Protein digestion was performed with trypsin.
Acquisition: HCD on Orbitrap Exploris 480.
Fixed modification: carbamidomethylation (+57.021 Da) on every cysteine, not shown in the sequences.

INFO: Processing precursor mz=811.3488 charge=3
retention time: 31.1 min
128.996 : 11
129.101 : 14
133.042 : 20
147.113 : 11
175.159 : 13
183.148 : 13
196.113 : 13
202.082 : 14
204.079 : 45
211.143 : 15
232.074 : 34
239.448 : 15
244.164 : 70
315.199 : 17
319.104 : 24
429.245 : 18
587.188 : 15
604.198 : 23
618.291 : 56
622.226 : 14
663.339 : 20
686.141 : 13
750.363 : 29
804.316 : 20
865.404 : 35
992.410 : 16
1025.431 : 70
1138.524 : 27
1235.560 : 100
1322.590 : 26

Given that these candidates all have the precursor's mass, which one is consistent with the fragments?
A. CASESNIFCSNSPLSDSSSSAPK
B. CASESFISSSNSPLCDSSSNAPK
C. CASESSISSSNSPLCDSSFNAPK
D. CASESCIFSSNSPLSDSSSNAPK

Option C. How many b and y ions match? 7 for A, 6 for B, 15 for C and 6 for D.

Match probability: 99%
Assigned peaks: y1-H2O = 129.101 | a1 = 133.042 | y1 = 147.113 | internal PL-CO = 183.148 | internal SN = 202.082 | a2 = 204.079 | internal PL = 211.143 | b2 = 232.074 | y2 = 244.164 | y3 = 315.199 | b3 = 319.104 | y4 = 429.245 | b6-H2O = 604.198 | y11++ = 618.291 | b6 = 622.226 | y6 = 663.339 | y7 = 750.363 | b8-H2O = 804.316 | y8 = 865.404 | y9 = 1025.431 | y10 = 1138.524 | y11 = 1235.560 | y12 = 1322.590